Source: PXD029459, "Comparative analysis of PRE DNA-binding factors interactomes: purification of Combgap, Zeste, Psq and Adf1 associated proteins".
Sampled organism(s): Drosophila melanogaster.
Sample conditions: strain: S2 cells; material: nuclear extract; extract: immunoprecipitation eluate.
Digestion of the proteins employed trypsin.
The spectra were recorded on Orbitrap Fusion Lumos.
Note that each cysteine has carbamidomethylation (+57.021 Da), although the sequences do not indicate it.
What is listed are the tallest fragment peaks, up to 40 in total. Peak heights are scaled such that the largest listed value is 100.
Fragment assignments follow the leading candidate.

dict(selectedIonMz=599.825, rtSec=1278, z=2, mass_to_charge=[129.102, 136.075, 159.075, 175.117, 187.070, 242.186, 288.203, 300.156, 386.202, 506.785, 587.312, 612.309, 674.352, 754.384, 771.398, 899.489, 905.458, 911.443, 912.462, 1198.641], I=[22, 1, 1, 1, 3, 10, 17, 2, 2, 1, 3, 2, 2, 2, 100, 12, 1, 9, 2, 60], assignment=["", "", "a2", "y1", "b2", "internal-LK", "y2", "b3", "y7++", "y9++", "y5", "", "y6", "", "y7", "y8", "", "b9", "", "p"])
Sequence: GELKPSPSDLR, near certain, 99%
Monoisotopic mass: 1197.6354 Da | Bonds covered: 7 of 10 | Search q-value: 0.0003 | From protein: procollagen-proline 4-dioxygenase (PH4alphaEFB, Q9VA69) | Location: 308-318